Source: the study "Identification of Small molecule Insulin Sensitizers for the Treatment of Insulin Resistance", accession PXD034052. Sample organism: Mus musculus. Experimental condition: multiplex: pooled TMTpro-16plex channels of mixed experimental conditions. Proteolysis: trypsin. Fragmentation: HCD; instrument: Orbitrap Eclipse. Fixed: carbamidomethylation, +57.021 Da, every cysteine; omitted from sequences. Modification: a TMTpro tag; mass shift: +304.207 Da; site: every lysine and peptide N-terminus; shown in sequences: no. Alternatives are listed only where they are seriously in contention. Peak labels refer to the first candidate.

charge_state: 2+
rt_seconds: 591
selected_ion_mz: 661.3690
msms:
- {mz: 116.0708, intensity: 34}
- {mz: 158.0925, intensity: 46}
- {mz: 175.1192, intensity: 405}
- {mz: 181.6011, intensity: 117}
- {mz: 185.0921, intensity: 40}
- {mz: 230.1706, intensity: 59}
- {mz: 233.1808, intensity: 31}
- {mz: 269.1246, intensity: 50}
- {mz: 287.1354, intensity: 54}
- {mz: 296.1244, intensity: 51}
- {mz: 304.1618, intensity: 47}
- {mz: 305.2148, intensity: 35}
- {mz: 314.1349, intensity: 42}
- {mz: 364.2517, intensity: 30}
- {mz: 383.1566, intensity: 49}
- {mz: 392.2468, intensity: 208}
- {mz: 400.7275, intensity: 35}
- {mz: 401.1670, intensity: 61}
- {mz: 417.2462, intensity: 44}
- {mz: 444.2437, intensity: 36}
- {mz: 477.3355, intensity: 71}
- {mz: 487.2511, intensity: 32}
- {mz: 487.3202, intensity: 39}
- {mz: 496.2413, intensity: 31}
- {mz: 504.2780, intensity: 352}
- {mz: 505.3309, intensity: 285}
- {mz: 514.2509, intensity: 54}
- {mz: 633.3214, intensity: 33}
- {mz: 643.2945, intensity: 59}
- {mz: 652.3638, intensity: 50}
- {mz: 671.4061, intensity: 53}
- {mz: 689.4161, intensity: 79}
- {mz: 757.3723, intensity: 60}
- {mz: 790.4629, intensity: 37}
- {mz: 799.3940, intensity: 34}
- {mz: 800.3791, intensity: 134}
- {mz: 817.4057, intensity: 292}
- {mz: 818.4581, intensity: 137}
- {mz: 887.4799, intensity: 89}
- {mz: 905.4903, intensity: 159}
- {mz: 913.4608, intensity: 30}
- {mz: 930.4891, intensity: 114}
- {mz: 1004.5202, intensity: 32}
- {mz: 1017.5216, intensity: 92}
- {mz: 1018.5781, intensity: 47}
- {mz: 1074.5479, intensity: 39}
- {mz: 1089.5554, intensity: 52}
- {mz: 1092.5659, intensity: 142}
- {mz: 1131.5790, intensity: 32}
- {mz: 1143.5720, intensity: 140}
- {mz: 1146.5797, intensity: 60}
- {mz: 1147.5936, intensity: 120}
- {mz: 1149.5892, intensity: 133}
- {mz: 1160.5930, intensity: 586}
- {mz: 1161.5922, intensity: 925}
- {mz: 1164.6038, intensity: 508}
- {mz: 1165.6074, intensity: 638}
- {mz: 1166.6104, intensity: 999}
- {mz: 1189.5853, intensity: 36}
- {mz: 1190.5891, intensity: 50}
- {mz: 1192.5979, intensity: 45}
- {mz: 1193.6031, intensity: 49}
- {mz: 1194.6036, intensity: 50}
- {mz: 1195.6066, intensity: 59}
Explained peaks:
158.0925  y1-NH3
175.1192  y1
287.1354  y2-NH3
296.1244  int(PSE-H2O)
304.1618  y2
305.2148  tag ion
314.1349  int(PSE)
364.2517  a1
392.2468  b1
401.1670  int(PSES)
417.2462  y3
477.3355  a2
487.2511  y4-NH3
487.3202  b2-H2O
504.2780  y4
505.3309  b2
514.2509  int(PSESL)
633.3214  y5
643.2945  int(PSESLE)
652.3638  precursor-H2O 2+
671.4061  b4-H2O
689.4161  b4
790.4629  a5
799.3940  y7-H2O
800.3791  y7-NH3
817.4057  y7
818.4581  b5
887.4799  b6-H2O
905.4903  b6
913.4608  y8-NH3
930.4891  y8
1018.5781  b7
Suggested sequence: SLPSESLER
Confidence: 99%
Other candidates: n/a
Calculated mass: 1320.7210 Da; Mass error: +1.9 ppm; Species: Mus musculus; Neutral mass: 1320.723 Da